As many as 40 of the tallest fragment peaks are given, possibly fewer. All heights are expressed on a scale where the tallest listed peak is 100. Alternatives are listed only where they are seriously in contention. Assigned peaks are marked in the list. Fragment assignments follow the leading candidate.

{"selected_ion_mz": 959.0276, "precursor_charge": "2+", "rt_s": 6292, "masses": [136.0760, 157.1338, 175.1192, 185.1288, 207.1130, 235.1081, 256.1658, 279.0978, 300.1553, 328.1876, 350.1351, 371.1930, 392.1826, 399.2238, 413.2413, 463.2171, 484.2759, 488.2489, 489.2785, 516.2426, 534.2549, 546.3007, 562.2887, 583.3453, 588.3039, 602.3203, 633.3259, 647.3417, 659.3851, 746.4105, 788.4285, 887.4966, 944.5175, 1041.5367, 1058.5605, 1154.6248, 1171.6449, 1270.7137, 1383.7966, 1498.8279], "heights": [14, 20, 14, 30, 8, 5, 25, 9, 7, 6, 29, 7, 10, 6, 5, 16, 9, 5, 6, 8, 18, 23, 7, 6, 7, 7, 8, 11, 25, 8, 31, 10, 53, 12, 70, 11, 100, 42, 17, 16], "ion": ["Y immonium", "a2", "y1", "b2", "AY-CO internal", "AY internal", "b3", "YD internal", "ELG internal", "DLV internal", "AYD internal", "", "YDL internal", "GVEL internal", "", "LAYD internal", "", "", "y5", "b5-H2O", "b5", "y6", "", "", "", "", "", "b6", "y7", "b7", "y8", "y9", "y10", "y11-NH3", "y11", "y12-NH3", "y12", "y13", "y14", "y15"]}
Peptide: ALAYDLVLNGVELGGGSIR (confidence 99%)
PTMs: none
Precursor mass error: +2.0 ppm
Matched intensity: 92%
Cleavages seen: 14 of 18
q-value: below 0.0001
Measured neutral mass: 1916.041 Da

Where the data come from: The specimen is from Moorella thermoacetica ATCC 39073. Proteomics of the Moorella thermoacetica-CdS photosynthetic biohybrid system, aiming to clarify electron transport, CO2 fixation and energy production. The sample: strain: ATCC 39073. Digestion of the proteins employed trypsin. How were the spectra acquired? On Orbitrap Fusion Lumos, using HCD.